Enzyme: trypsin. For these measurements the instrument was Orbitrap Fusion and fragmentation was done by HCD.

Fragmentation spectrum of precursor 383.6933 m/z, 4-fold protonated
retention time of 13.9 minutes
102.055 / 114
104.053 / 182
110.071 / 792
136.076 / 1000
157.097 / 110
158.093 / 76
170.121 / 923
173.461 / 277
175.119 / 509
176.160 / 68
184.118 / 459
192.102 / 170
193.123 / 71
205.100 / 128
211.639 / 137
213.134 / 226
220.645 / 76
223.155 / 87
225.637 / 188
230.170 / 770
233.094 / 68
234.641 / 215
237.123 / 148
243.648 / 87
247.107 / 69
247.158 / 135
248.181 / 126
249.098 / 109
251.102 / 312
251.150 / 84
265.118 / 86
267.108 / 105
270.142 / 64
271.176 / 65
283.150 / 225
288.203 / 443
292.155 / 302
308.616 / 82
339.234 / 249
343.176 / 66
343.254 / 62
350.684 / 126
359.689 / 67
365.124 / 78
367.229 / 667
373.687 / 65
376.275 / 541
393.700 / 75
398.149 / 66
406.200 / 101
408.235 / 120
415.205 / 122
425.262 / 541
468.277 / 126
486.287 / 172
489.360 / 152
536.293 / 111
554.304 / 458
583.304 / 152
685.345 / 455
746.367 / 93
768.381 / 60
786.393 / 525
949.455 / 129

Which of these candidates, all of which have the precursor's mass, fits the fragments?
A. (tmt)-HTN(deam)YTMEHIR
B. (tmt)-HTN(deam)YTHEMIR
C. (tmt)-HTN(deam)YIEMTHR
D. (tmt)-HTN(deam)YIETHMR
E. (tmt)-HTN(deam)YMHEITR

(tmt)-HTN(deam)YTMEHIR, labeled A. Matched b and y ions stand at 18 for A, 15 for B, 12 for C, 12 for D and 12 for E.

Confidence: 0.99
Explained peaks:
m/z 102.06: imm E
m/z 104.05: imm M
m/z 110.07: imm H
m/z 136.08: imm Y
m/z 158.09: y1-NH3
m/z 175.12: y1
m/z 184.12: b1 2+
m/z 205.10: TM-CO internal
m/z 213.13: y3 2+
m/z 223.16: HI-CO internal
m/z 225.64: b2-H2O 2+
m/z 230.17: whole tag
m/z 233.09: TM internal
m/z 234.64: b2 2+
m/z 237.12: YT-CO internal
m/z 247.11: YT-H2O internal
m/z 249.10: EH-H2O internal
m/z 251.15: HI internal
m/z 265.12: YT internal
m/z 267.11: EH internal
m/z 271.18: y2-NH3
m/z 283.15: b3-H2O 2+
m/z 288.20: y2
m/z 292.16: b3 2+
m/z 339.23: a1
m/z 343.18: y5 2+
m/z 367.23: b1
m/z 373.69: b4 2+
m/z 393.70: y6 2+
m/z 398.15: MEH internal
m/z 408.24: y3-NH3
m/z 415.21: b5-H2O 2+
m/z 425.26: y3
m/z 468.28: b2
m/z 536.29: y4-H2O
m/z 554.30: y4
m/z 583.30: b3
m/z 685.35: y5
m/z 746.37: b4
m/z 768.38: y6-H2O
m/z 786.39: y6
m/z 949.46: y7